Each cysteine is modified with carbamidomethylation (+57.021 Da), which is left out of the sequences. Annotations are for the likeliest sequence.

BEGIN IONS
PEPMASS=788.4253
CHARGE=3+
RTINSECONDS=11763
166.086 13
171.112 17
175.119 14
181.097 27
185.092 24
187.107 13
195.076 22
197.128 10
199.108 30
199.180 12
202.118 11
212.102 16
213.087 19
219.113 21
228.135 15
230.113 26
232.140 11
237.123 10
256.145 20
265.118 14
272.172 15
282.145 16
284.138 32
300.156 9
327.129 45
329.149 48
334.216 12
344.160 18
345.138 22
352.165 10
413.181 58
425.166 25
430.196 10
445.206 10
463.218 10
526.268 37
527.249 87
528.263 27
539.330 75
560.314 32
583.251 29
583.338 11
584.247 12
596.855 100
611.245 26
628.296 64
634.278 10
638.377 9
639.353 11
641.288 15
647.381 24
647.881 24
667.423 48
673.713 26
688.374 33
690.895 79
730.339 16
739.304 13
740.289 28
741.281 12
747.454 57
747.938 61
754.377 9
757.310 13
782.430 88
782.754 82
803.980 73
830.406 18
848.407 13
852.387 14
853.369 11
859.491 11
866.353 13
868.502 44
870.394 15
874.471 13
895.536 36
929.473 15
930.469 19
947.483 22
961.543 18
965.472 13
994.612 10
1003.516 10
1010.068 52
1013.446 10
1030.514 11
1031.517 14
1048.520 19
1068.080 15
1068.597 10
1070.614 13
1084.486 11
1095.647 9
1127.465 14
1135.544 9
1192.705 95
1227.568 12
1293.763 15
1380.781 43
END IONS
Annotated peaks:
- y1 +R, 175.119
- y2 +P, 272.172
- y5 +PVA, 539.330
- y6 +K, 667.423
- y6++, 334.216
- y8 +LD, 895.536
- y9 +V, 994.612
- y10 +T, 1095.647
- y11 +P, 1192.705
- y11++, 596.855
- y12 +T, 1293.763
- y12++, 647.381
- y13 +S, 1380.781
- y13++, 690.895
- y15++ +LI, 803.980
- y16++ +E, 868.502
- y17++ +W, 961.543
- y18++ +P, 1010.068
- y18+++, 673.713
- b2 +QT, 230.113
- b3 +D, 345.138
- b6 +PWE, 757.310
- b7 +L, 870.394
- y12-H2O++, 638.377
- y16-H2O++, 859.491
- b2-H2O, 212.102
- b2-NH3, 213.087
- b3-H2O, 327.129
- b4-NH3, 425.166
- b5-NH3, 611.245
- b6-H2O, 739.304
- b6-NH3, 740.289
- b7-H2O, 852.387
- b7-NH3, 853.369
- b8-H2O, 965.472
- a2, 202.118
- p-NH3+++, 782.754
- VA internal, 171.112
- TP-H2O internal, 181.097
- PV internal, 197.128
- TP internal, 199.108
- PW-CO internal, 256.145
- TPT-H2O internal, 282.145
- PW internal, 284.138
- TPT internal, 300.156
- PWE internal, 413.181
- PWEL internal, 526.268
- PWELI internal, 639.353
- y12++ iso1, 647.881
Assignment: QTDPWELISTPTVLDKPVAPR, 0.99
Chemical formula: C107H171N27O33
Monoisotopic mass: 2362.2533 Da
Precursor mass error: +0.3 ppm
Bond coverage: 16 of 20
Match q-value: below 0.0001
Observed mass: 2362.254 Da

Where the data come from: Experimental condition: organism: Synechococcus; treatment: cyanophage infection. The proteins underwent trypsin digestion. Instrument: Q Exactive; fragmentation: HCD.